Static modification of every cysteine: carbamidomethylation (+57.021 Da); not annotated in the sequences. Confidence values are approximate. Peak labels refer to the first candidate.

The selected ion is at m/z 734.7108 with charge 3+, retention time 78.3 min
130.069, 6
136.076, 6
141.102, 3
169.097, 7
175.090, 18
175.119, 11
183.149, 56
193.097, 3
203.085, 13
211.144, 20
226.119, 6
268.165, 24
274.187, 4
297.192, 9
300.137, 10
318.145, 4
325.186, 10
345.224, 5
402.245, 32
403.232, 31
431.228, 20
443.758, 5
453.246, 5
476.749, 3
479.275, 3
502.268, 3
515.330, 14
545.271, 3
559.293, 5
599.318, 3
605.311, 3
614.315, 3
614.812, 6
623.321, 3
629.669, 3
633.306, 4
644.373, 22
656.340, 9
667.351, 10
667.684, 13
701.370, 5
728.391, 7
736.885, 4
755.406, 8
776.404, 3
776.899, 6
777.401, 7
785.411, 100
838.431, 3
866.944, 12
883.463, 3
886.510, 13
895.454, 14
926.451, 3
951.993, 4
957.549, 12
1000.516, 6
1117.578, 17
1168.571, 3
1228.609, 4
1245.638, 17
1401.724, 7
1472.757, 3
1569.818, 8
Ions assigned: y1 +R (175.119) | y2 +V (274.187) | y3 +A (345.224) | y4 +G (402.245) | y5 +I (515.330) | y6 +E (644.373) | y7 +K[+114.0429] (886.510) | y7++ (443.758) | y8 +A (957.549) | y8++ (479.275) | y9 +C (1117.578) | y9++ (559.293) | y10 +Q (1245.638) | y10++ (623.321) | y12 +GV (1401.724) | y12++ (701.370) | y13 +A (1472.757) | y13++ (736.885) | y14 +P (1569.818) | y14++ (785.411) | y15++ +Y (866.944) | y16++ +G (895.454) | y17++ +I (951.993) | y18++ +P (1000.516) | y18+++ (667.351) | b2 +MA (203.085) | b3 +P (300.137) | b6 +IGY (633.306) | y10-NH3 (1228.609) | y10-H2O++ (614.315) | y10-NH3++ (614.812) | y14-H2O++ (776.404) | y14-NH3++ (776.899) | a2 (175.090) | a6 (605.311) | AP-CO internal (141.102) | AP internal (169.097) | PI-CO internal (183.149) | PI internal (211.144) | PAG internal (226.119) | PIG internal (268.165) | GYP internal (318.145) | PAGV internal (325.186) | PIGY internal (431.228) | PAGVQ internal (453.246) | PIGYPA internal (599.318) | immonium Y (136.076) | y18+++ isotope (667.684) | y14-NH3++ isotope (777.401)
Likeliest peptide: MAPIGYPAGVQCAK[+114.0429]EIGAVR
How sure: high
Modifications: a diglycine remnant of ubiquitin on K14
Formula: C95H156N28O28S2
Explained intensity: 86%
Backbone bonds with an ion: 17 of 19
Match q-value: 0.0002
From protein: Small gtpase rac1p (A0A0F7SEB1)
Observed mass: 2201.111 Da

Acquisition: The sample was prepared from Phaffia rhodozyma. Recorded for this sample: strain: CBS 6938; genotype: wild type; material: cells; time: 12 h culture; extract: K-ε-GG ubiquitin remnant peptide enrichment. Proteolytic enzyme: trypsin. Instrument and fragmentation method: Q Exactive HF-X, HCD.